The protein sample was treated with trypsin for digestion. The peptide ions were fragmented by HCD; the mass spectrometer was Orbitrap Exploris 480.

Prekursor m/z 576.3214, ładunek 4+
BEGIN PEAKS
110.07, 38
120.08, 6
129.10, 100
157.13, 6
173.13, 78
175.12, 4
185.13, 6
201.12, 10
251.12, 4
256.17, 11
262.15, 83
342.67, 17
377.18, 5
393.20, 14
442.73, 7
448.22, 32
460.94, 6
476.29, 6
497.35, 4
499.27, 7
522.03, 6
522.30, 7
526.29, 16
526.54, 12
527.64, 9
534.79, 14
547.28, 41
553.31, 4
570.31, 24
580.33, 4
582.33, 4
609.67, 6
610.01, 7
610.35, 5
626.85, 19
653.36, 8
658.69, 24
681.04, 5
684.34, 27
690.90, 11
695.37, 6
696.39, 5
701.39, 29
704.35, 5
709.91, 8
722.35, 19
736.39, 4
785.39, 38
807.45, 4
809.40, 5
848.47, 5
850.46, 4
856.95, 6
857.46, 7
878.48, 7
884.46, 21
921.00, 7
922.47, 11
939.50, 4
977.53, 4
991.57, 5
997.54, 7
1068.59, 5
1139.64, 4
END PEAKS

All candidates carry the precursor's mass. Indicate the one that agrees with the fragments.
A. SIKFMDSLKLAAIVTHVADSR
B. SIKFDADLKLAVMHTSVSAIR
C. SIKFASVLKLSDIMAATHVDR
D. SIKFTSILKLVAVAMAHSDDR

A

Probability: 0.90
Other possibilities: AIKFM(+15.99)DSLKLAAIVTHVADSR | 0.10
Peak identities, taking the likeliest candidate: y1+ 175.12, y2+ 262.15, y3+ 377.18, y4+ 448.22, y5+ 547.28, y6+ 684.34, y6++ 342.67, y7+ 785.39, y7++ 393.20, y8+ 884.46, y8++ 442.73, y9+ 997.54, y9++ 499.27, y10++ 534.79, y11++ 570.31, y12++ 626.85, y13++ 690.90, y13+++ 460.94, y15+++ 527.64, y16++ 848.47, y17+++ 609.67, y18+++ 658.69, y19+++ 701.39, y19++++ 526.29, b2+ 201.12, b4+ 476.29, b6+ 722.35, b8+ 922.47, b10++ 582.33, b12++ 653.36, b13++ 709.91, b19+++ 681.04, b6-H2O+ 704.35, a2+ 173.13, LA-CO internal 157.13, LA internal 185.13, LAA internal 256.17, H immonium 110.07, F immonium 120.08, y19++++ 13C 526.54, y17+++ 13C 610.01